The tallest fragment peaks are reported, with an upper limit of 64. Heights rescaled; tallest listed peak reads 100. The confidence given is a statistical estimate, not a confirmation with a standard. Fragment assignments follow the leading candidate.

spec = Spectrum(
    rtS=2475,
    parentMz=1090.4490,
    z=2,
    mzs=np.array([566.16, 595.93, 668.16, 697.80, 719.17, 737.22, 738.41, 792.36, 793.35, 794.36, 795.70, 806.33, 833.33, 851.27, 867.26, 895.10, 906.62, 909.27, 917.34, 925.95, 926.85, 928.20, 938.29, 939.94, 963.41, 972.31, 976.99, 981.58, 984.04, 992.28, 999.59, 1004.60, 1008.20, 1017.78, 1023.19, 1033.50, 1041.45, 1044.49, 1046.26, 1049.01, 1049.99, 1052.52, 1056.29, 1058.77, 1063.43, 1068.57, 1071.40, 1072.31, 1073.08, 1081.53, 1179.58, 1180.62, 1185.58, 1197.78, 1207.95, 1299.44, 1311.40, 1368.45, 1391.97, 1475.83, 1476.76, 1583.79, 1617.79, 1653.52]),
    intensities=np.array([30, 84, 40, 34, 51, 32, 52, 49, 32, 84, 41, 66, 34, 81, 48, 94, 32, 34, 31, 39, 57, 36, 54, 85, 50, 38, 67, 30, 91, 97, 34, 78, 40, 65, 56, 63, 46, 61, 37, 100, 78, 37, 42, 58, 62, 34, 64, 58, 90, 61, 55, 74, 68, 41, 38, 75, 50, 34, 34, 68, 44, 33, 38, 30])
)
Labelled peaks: y6 = 566.16 | y9 +GGG = 737.22 | y10 +G = 794.36 | y11 +G = 851.27 | y13 +YG = 1071.40 | y15 +GG = 1185.58 | y17 +GG = 1299.44 | y21 = 1617.79 | y24++ +GGG = 895.10 | y27++ +GGY = 1033.50 | b13 = 938.29 | y11-H2O = 833.33 | parent-H2O++ = 1081.53
Possible peptides:
  GGGGYGGGGGFGGGGGYGGGGGGYGGGGR: very likely, 90%
Monoisotopic mass: 2178.8852 Da
Precursor mass error: -0.8 ppm
Bond coverage: 11 of 28
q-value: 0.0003
Measured neutral mass: 2178.883 Da
Order taken from the database: G3-Y5, G9-G12, Y17-G18, Y24-R29

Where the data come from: Only two runs are present: one labelled as a control and one labelled 'PDSSalt', probably a salt treatment or a different sample type. The peptides come from proteins digested with trypsin. The spectra were recorded with CID fragmentation. Fragment m/z values are accurate only to about 0.5.